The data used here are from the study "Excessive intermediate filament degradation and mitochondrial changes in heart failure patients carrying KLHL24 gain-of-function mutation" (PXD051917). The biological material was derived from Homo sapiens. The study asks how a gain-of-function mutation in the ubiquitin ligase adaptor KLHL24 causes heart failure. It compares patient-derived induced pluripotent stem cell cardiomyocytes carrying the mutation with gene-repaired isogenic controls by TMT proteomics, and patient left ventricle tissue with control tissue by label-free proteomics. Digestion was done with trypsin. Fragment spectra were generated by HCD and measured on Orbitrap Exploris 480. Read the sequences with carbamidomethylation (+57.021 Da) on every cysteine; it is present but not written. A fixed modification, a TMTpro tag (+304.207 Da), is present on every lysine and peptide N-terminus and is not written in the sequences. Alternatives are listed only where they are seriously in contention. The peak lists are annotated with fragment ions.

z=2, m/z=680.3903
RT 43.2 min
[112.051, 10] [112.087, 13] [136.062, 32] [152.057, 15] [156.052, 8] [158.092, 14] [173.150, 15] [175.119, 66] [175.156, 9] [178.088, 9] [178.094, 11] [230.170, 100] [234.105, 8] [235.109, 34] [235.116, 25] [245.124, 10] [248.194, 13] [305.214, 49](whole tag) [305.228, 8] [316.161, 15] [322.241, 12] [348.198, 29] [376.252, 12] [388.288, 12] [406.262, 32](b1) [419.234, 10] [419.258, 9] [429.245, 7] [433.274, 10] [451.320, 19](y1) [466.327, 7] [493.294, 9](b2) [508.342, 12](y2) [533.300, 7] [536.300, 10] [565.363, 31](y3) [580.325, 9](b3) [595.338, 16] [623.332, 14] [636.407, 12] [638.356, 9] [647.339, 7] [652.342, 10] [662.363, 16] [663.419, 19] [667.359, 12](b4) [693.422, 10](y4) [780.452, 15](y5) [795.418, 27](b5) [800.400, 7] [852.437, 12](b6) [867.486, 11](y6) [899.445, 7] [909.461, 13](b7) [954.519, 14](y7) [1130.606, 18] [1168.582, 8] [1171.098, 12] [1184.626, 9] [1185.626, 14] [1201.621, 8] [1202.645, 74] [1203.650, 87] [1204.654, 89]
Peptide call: TSSSQGGK (firm, 99%)
PTMs: only the fixed ones | Chemical formula: C44[13C]14H100N12[15N]4O20 | Intensity explained: 22% | Bonds covered: 7 of 7 | From protein: Succinate dehydrogenase assembly factor 4, mitochondrial (SDHAF4, Q5VUM1) | Species: Homo sapiens | Order taken from the database: none